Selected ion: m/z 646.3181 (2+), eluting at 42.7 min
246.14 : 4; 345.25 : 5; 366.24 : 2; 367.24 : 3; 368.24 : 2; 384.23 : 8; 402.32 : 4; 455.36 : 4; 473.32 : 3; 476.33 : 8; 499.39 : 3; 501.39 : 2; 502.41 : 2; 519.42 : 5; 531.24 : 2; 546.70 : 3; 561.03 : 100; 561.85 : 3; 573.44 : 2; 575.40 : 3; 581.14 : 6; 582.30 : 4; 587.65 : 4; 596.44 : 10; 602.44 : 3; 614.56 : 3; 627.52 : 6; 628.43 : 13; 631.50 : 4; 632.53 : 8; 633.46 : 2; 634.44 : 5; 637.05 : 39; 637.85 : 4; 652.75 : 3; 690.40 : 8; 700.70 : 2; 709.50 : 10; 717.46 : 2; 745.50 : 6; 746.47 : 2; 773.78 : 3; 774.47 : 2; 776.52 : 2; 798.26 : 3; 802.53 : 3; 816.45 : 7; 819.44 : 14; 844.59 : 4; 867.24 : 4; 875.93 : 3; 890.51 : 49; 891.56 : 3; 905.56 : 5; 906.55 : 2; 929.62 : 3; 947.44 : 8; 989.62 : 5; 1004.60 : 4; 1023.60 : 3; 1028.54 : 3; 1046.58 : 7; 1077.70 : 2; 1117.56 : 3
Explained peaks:
mz,ion
246.14,y2
345.25,y3
476.33,y4
575.40,y5
690.40,y6
819.44,y7
890.51,y8
989.62,y9
402.32,b5
473.32,b6
602.44,b7
717.46,b8
816.45,b9
947.44,b10
1046.58,b11
1117.56,b12
384.23,b5-H2O
455.36,b6-H2O
1028.54,b11-H2O
637.05,precursor-H2O^2+
891.56,y8 M+1
Possible peptides:
1) GASSVAEDVMVAR - almost certain
Modified residues: none | Error: -1.7 ppm | Explained intensity: 42% | Protein match: Dihydroorotase (pyrC, Q18C47) | Protein positions: 203-215

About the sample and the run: Organism of origin: Clostridioides difficile 630. The sample: strain: 630Δerm; material: cells; extract: cytosolic protein fraction; medium: brain heart infusion (BHI) complex medium; time: late exponential phase; internal standard: 15N-labelled cells grown on 15N-CDCM. Proteolytic enzyme: trypsin. The instrument was LTQ Orbitrap Velos, and the fragmentation method was CID. Fragment masses are of low resolution, good to about 0.5 m/z.